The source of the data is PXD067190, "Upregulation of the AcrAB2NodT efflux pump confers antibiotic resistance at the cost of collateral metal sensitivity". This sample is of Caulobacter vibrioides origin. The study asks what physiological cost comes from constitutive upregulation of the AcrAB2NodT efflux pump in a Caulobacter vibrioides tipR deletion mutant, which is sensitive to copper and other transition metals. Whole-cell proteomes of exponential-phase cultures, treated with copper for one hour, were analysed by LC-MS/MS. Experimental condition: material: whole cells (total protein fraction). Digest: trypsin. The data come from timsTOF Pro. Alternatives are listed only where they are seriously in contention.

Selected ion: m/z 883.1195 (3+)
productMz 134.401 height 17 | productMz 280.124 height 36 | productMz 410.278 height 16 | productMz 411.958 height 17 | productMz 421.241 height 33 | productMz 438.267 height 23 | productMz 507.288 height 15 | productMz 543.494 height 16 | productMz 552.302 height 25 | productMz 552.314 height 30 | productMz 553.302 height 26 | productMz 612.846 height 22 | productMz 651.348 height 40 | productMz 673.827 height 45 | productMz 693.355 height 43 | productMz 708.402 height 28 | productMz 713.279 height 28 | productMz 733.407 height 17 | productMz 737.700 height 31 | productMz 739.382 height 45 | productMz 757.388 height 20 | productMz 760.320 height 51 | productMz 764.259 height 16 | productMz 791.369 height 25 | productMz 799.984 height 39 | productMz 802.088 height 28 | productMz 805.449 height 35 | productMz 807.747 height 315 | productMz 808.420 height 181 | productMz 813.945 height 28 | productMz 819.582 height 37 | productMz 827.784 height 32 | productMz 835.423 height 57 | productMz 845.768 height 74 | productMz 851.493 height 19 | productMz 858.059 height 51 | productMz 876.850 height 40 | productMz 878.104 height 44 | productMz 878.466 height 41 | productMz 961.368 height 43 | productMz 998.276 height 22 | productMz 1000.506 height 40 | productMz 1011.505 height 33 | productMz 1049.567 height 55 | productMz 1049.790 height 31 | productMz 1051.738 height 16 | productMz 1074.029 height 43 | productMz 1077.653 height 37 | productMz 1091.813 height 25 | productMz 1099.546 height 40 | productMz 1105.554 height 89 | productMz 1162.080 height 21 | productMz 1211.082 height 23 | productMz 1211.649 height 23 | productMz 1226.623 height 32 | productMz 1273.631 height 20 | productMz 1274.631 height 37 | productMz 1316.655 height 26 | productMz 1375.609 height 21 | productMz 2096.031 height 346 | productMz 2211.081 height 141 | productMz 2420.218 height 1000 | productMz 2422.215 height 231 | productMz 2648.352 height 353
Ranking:
1. INPLNPVDLVIDHSVMVDNFGNPK	0.90
Molecular formula: C118H187N31O36S
Mass error: -4.1 ppm
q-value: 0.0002
Measured neutral mass: 2646.337 Da
Peak identities: a4 at 410.278 | b4-NH3 at 421.241 | b4 at 438.267 | b5 at 552.314 | y7 at 791.369 | b15-NH3++ at 805.449 | b15++ at 813.945 | y20++ at 1105.554 | y21++ at 1162.080 | y19 at 2096.031 | y22 at 2420.218